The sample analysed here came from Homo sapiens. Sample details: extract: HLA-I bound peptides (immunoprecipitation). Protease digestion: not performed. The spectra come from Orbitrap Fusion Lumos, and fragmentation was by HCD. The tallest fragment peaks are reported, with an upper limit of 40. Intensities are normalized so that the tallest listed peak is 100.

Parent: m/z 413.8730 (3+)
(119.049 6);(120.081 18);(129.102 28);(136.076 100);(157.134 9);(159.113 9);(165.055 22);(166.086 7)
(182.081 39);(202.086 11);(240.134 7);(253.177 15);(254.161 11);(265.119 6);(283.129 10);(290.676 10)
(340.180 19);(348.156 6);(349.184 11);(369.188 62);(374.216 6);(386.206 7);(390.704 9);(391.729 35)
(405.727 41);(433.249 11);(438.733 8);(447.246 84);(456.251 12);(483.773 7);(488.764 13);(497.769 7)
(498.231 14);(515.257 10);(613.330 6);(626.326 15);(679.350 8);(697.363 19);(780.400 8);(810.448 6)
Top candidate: RPDEKAIM(ox)TY (prob. 99%)
Mods: oxidation on M8; Monoisotopic mass: 1238.5965 Da; Precursor mass error: +0.5 ppm; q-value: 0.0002; Neutral mass: 1238.597 Da
Fragment matches:
136.076: immonium Y
182.081: y1
254.161: b2
265.119: y2-18
283.129: y2
340.180: b6-18^2
349.184: b6^2
369.188: b3
405.727: b7^2
498.231: b4
626.326: b5
679.350: b6-18
697.363: b6
810.448: b7